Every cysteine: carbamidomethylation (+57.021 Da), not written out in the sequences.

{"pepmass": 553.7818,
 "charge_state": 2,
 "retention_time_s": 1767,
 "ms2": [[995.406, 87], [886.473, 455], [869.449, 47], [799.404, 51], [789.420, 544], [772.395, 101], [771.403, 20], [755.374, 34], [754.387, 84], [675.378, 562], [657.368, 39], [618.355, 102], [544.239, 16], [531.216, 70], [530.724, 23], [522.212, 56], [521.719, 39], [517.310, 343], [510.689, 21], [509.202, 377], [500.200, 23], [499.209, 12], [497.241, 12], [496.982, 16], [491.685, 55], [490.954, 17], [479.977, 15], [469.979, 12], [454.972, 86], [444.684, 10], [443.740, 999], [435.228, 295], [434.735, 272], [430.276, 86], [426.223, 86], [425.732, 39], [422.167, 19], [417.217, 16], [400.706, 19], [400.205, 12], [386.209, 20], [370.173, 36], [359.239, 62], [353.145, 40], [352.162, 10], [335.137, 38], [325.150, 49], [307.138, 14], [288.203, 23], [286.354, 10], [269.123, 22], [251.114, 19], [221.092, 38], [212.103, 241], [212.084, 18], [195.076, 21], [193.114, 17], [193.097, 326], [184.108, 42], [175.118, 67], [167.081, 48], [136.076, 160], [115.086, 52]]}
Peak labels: 175.118 = y1 +R; 288.203 = y2 +L; 359.239 = y3 +A; 430.276 = y4 +A; 517.310 = y5 +S; 618.355 = y6 +T; 675.378 = y7 +G; 789.420 = y8 +N; 886.473 = y9 +P; 443.740 = y9++; 221.092 = b2 +GY; 657.368 = y7-H2O; 771.403 = y8-H2O; 772.395 = y8-NH3; 386.209 = y8-H2O++; 869.449 = y9-NH3; 434.735 = y9-H2O++; 435.228 = y9-NH3++; 193.097 = a2; 184.108 = internal PN-CO; 212.103 = internal PN; 269.123 = internal PNG; 370.173 = internal PNGT; 136.076 = Y immonium
Peptide: GYPNGTSAALR
Match probability: 99%
Modifications: none | Calculated mass: 1105.5516 Da | Matched intensity: 75% | Protein's organism: Homo sapiens | Observed mass: 1105.549 Da | Order taken from the database: G1-Y2

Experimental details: The sample is from Homo sapiens. The data were collected using HCD fragmentation.